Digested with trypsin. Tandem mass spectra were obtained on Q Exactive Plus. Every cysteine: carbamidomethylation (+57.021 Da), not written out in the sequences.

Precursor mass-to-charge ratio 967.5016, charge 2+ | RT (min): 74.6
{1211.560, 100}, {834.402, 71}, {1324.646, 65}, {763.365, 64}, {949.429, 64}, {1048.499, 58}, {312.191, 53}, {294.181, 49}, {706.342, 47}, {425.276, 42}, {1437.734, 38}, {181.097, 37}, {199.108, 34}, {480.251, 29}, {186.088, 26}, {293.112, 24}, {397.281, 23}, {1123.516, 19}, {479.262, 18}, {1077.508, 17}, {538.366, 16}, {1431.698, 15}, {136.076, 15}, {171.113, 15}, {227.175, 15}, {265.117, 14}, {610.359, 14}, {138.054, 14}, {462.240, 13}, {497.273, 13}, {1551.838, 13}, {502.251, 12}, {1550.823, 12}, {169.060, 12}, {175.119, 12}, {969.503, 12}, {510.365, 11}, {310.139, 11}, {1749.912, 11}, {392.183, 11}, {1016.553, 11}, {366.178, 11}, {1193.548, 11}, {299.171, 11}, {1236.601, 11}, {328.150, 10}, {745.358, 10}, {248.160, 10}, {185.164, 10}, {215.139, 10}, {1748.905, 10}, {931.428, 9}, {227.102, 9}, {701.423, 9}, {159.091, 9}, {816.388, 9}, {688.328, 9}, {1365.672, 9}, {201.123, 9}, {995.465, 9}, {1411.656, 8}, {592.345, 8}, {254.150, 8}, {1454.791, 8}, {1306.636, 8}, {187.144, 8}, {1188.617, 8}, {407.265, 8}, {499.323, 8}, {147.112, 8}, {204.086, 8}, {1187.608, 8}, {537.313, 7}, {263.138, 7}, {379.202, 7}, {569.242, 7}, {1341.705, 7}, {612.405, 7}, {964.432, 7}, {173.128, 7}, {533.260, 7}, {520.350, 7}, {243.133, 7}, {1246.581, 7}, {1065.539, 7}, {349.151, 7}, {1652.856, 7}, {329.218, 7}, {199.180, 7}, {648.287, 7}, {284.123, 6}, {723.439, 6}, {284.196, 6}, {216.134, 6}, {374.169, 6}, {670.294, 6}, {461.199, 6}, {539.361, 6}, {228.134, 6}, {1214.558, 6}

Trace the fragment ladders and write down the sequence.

From precursor m/z 967.5016 and charge 2+, the neutral mass comes to 1932.989 Da.

Starting from water plus a proton (19.018), the y series reads from the C-terminus:
y1 147.112: +128.094 = K
y2 248.160: +101.048 = T
y3 379.202: +131.042 = M
y4 480.251: +101.049 = T
y6 706.342: +226.091 = possibly E + P (order not shown)
y7 763.365: +57.023 = G
y8 834.402: +71.037 = A
y9 949.429: +115.027 = D
y10 1048.499: +99.070 = V
y11 1211.560: +163.061 = Y
y12 1324.646: +113.086 = L/I
y13 1437.734: +113.088 = L/I
y14 1550.823: +113.089 = L/I
y16 1748.905: +198.082 = possibly P + T (order not shown)
From the final y ion to the full peptide (MH+): 185.09 = possibly A + N, or G + Q (order not shown)

Beginning at a proton (1.007), read the b ions from the N-terminus:
b2 186.088: +185.081 = possibly A + N, or G + Q (order not shown)
b(n) 497.273: +311.185 = residues not identified by this step
b(n) 610.359: +113.086 = L/I
b(n) 723.439: +113.080 = L/I

These singly charged ions give only part of the sequence: [gap 185.081][gap 198.082]LLLYVDAG[gap 226.091]TMTK. Each L may be isoleucine.

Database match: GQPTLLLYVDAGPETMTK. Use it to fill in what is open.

GQ accounts for the 185.081 gap (calc. 185.080).
PT accounts for the 198.082 gap (calc. 198.100).
PE accounts for the 226.091 gap (calc. 226.095).
Peptide mass: 1932.987 Da (calculated).

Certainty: 99%
Peak annotations: 1211.560 [y11], 834.402 [y8], 1324.646 [y12], 763.365 [y7], 949.429 [y9], 1048.499 [y10], 312.191 [internal PTL], 294.181 [internal PTL-18], 706.342 [y6], 425.276 [internal PTLL], 1437.734 [y13], 181.097 [internal PT-18], 199.108 [internal PT], 480.251 [y4], 186.088 [b2], 479.262 [b5-18], 136.076 [immonium Y], 171.113 [internal PT-28], 227.175 [internal LL], 610.359 [b6], 462.240 [y4-18], 497.273 [b5], 1551.838 [y14+i], 1550.823 [y14], 169.060 [b2-17], 310.139 [internal PET-18], 1749.912 [y16+i], 366.178 [b4-18], 1193.548 [y11-18], 328.150 [internal PET], 745.358 [y7-18], 248.160 [y2], 215.139 [internal TL], 1748.905 [y16], 931.428 [y9-18], 227.102 [internal PE], 701.423 [internal PTLLLY], 816.388 [y8-18], 688.328 [y6-18], 592.345 [b6-18], 1306.636 [y12-18], 187.144 [internal TL-28], 147.112 [y1], 263.138 [internal YV], 379.202 [y3], 199.180 [internal LL-28], 284.123 [internal GPE], 723.439 [b7]